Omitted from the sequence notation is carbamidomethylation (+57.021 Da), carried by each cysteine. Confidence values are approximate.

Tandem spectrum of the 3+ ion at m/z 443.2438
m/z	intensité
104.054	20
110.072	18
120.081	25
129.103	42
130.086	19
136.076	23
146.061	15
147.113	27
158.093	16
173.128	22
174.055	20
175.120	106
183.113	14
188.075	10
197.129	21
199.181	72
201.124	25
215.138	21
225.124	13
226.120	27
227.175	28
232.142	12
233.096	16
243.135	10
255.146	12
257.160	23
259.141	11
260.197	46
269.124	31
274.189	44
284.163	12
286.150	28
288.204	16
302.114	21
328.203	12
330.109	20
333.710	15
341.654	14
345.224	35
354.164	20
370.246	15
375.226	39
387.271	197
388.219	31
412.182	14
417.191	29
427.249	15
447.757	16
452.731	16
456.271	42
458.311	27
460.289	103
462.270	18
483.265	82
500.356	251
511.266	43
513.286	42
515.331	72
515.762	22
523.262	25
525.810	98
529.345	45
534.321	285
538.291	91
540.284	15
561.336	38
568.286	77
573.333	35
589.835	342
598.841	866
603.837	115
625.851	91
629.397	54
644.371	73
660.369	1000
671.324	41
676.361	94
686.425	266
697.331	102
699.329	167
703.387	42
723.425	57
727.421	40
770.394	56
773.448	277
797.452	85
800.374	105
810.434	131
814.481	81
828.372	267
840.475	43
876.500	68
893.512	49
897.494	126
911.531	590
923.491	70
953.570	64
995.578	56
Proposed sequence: MERPQGELLVR, very strong, 99%
Modified residues: none
Formula: C56H98N18O17S
Theoretical neutral mass: 1326.7078 Da
Intensity explained: 51%
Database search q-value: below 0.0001
Stretches of unproven order: none
Peaks accounted for: 104.054 (Imm-M), 158.093 (y1-NH3), 175.120 (y1), 215.138 (internal-EL-CO), 225.124 (internal-EL-H2O), 226.120 (internal-PQ), 233.096 (a2), 243.135 (internal-EL), 257.160 (y2-NH3), 274.189 (y2), 286.150 (internal-ER), 341.654 (b6-NH3++), 370.246 (y3-NH3), 387.271 (y3), 412.182 (internal-PQGE), 417.191 (b3), 447.757 (y8-NH3++), 456.271 (y8++), 500.356 (y4), 511.266 (internal-ERPQ), 525.810 (y9-NH3++), 534.321 (y9++), 589.835 (y10-H2O++), 598.841 (y10++), 629.397 (y5), 686.425 (y6), 699.329 (b6), 797.452 (y7-NH3), 800.374 (a7), 814.481 (y7), 828.372 (b7), 893.512 (y8-H2O), 911.531 (y8)
Probable co-eluting peptide: LLSNSSGHALLGR [z=3] - 227.175 (b2), 232.142 (y2), 345.224 (y3), 458.311 (y4), 529.345 (y5), 723.425 (y7), 897.494 (y9)

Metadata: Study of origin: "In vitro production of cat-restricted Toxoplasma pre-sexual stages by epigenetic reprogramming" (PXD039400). The study's record names Homo sapiens and Toxoplasma gondii RH. Sample details: strain: RH AP2XII-1 mAID / AP2XI-2 mAID; material: infected human foreskin fibroblast cells; genotype: AP2XII-1 and AP2XI-2 conditional double knockdown (auxin-inducible degron); treatment: indole-3-acetic acid (AP2 depletion); time: 48 h; medium: DMEM with 10% fetal bovine serum. Peptides were produced with trypsin as the protease. Instrument: Q Exactive HF.